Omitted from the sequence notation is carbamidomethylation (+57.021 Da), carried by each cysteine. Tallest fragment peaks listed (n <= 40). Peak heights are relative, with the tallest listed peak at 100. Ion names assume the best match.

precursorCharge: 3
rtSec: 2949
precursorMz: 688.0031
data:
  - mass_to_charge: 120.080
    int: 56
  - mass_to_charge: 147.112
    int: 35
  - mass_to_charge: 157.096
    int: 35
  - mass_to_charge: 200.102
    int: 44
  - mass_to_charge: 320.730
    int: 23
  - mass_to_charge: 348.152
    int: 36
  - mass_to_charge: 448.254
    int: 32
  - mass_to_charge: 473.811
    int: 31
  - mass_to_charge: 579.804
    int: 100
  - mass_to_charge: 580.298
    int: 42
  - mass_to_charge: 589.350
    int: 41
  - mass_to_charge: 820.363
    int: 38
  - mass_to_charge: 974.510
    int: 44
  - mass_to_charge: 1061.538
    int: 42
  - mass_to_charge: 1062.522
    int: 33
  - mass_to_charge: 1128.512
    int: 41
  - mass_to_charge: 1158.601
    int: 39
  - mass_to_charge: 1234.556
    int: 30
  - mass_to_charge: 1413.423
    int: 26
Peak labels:
579.80	y_11 2+
120.08	immonium F
200.10	int AQ
974.51	y_9
1061.54	y_10
589.35	y_5
1158.60	y_11
348.15	b_3
147.11	y_1
Sequences that fit:
1. EAFLAQEDPSGDNVESLIK | 90%
Theoretical neutral mass: 2060.9902 Da
Mass error: -1.3 ppm
Intensity explained: 57%
Cleavages seen: 6 of 18
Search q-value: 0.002
Protein match: Spectrin alpha chain (spc-1, Q21408)
Taxon: Caenorhabditis elegans
Residues the ladder does not order: E1-F3, L4-D8, G11-V14, E15-I18

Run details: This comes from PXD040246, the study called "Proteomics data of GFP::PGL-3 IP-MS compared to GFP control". organism=Caenorhabditis elegans. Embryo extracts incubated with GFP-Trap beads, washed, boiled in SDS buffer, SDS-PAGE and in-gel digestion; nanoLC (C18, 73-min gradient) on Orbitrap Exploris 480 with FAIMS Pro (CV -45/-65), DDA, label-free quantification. The sample: material: embryos; treatment: heat stress (26 °C); extract: GFP-Trap immunoprecipitation. Proteolysis: trypsin. The instrument was Orbitrap Exploris 480, and the fragmentation method was HCD.